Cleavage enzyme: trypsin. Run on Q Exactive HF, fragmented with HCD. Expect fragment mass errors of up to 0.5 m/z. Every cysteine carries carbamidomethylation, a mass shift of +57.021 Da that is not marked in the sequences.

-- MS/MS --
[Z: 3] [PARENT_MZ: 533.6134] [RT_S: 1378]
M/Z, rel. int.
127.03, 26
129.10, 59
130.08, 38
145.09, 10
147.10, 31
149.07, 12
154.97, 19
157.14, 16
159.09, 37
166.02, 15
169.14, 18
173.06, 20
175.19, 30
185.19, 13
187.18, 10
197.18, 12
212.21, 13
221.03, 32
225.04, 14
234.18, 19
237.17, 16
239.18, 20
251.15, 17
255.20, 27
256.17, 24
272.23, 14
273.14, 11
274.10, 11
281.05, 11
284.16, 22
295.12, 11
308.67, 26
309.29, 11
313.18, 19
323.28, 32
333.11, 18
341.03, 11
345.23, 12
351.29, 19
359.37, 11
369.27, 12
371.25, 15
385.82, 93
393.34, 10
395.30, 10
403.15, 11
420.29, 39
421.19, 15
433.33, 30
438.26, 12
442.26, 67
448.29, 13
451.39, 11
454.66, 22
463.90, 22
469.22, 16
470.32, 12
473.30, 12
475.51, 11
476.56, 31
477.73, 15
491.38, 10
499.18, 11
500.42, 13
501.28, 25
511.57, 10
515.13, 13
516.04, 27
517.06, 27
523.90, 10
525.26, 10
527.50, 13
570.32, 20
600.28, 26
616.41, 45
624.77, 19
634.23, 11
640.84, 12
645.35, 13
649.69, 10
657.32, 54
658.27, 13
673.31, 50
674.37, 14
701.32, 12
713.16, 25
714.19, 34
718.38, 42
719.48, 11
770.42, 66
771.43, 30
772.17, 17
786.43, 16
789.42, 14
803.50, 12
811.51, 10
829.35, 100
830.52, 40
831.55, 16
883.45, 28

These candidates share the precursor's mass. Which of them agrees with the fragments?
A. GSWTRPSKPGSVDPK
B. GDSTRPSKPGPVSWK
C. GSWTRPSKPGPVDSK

Chosen: B (GDSTRPSKPGPVSWK).

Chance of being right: 0.95
Peak annotations: 129.10 -> y1-H2O; 145.09 -> a2; 147.10 -> y1; 159.09 -> immonium W; 173.06 -> b2; 333.11 -> y2; 351.29 -> b7++; 385.82 -> y7++; 420.29 -> y3; 421.19 -> y3 13C; 463.90 -> b9++; 476.56 -> y13+++; 616.41 -> y5; 673.31 -> y6; 674.37 -> y6 13C; 701.32 -> b7; 714.19 -> y13++; 770.42 -> y7; 829.35 -> b8; 830.52 -> b8 13C